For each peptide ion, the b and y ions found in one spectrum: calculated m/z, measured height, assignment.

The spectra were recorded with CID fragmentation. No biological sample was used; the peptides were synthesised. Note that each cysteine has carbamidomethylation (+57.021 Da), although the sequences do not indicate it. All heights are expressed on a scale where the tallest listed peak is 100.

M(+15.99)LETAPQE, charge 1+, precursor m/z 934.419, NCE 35
```
(373.172, 100) y3
(390.169, 6) b3
(444.209, 13) y4
(491.217, 1) b4
(545.257, 11) y5
(562.254, 62) b5
(659.307, 2) b6
(674.299, 5) y6
(787.383, 12) y7
```

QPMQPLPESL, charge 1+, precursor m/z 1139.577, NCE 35
```
(357.159, 14) b3
(445.229, 65) y4
(485.218, 9) b4
(558.313, 2) y5
(582.270, 2) b5
(655.366, 100) y6
(695.354, 34) b6
(783.425, 16) y7
(914.465, 15) y8
(921.450, 9) b8
(1008.482, 14) b9
(1011.518, 9) y9
```

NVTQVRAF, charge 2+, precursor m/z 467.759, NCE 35
```
(166.086, 17) y1
(214.119, 40) b2
(237.123, 5) y2
(315.166, 5) b3
(349.701, 2) b6++
(361.203, 10) y6++
(385.219, 10) b7++
(393.224, 14) y3
(410.737, 6) y7++
(443.225, 7) b4
(492.293, 15) y4
(542.293, 7) b5
(620.352, 15) y5
(698.394, 9) b6
(721.399, 100) y6
(769.432, 20) b7
```

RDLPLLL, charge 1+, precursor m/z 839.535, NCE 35
```
(272.135, 35) b2
(385.219, 22) b3
(455.323, 17) y4
(482.272, 4) b4
(568.407, 10) y5
(595.356, 27) b5
(708.440, 100) b6
```